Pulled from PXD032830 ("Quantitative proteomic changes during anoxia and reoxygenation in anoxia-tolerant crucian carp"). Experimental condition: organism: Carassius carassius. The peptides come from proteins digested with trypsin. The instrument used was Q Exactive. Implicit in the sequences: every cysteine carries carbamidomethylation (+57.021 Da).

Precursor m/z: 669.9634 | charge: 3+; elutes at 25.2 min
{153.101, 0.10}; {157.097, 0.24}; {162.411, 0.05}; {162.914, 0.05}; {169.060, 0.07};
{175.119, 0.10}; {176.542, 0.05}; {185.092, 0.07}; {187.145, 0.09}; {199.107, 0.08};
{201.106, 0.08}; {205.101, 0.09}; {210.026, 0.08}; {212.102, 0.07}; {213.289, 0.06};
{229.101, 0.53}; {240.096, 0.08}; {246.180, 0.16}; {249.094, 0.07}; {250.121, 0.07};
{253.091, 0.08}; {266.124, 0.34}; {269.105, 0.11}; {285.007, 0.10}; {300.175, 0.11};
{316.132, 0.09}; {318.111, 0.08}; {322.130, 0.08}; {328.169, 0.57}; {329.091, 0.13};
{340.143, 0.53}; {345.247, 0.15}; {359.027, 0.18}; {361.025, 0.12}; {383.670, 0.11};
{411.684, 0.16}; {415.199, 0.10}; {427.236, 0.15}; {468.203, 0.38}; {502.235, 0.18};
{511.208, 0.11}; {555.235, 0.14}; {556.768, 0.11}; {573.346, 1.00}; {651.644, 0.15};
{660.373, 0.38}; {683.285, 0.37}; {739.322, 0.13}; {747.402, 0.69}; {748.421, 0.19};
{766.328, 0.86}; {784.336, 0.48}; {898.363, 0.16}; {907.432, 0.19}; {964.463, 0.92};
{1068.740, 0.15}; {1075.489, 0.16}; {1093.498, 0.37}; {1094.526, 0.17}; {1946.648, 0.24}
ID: AMHQSQTMEGCSSPMVVK (prob. 99%)
Mods: only the fixed ones | Monoisotopic mass: 2006.8682 Da | Mass error: +0.1 ppm | Share of listed intensity explained: 74% | Bond coverage: 13 of 17 | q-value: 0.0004 | Observed mass: 2006.868 Da | Order taken from the database: A1-H3, P14-M15, V17-K18
Marked peaks: 246.180 y2, 345.247 y3, 573.346 y5, 660.373 y6, 747.402 y7, 907.432 y8, 964.463 y9, 1093.498 y10, 340.143 b3, 468.203 b4, 555.235 b5, 683.285 b6, 784.336 b7, 1075.489 y10-18, 322.130 b3-18, 766.328 b7-18, 383.670 b7-18(2+), 898.363 b8-17, 157.097 int SP-28, 185.092 int SP, 201.106 int PM-28, 229.101 int PM, 266.124 int HQ, 269.105 int MH, 316.132 int SPM, 318.111 int MEG, 328.169 int PMV, 415.199 int SPMV, 427.236 int PMVV